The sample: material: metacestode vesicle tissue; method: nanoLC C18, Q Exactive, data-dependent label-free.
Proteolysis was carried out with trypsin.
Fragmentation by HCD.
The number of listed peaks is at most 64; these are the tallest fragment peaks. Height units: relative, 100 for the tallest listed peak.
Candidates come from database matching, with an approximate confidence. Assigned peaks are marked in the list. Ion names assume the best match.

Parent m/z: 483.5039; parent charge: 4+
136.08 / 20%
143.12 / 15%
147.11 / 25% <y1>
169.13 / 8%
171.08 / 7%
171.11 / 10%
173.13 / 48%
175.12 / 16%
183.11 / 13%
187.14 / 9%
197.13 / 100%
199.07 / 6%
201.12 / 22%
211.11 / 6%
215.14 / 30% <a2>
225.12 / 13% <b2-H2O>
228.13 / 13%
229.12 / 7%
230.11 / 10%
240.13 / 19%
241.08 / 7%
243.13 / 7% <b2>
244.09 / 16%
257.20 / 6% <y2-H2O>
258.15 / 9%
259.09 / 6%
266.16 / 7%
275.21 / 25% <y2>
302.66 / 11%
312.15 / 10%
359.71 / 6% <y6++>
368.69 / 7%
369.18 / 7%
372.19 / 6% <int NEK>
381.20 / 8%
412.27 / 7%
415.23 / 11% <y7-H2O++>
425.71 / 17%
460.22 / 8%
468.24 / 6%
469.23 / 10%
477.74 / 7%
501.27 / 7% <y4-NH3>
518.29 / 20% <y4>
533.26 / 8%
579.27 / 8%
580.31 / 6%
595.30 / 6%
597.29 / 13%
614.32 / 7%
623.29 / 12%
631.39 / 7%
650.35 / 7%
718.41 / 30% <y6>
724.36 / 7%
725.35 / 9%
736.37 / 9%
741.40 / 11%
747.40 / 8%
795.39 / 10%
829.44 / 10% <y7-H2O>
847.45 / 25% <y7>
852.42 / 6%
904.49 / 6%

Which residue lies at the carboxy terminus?
K, lysine.

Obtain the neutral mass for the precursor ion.
1929.986 Da, where the mass equals 4 times (m/z − 1.00728).

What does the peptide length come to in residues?
Number of residues: 16.

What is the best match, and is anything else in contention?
{"EIEEKIDQVESLNEKK": "99%"}

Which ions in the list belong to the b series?
b2.

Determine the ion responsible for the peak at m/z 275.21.
At m/z 275.21: y2, corresponding to the last 2 residues (KK), charge 1+.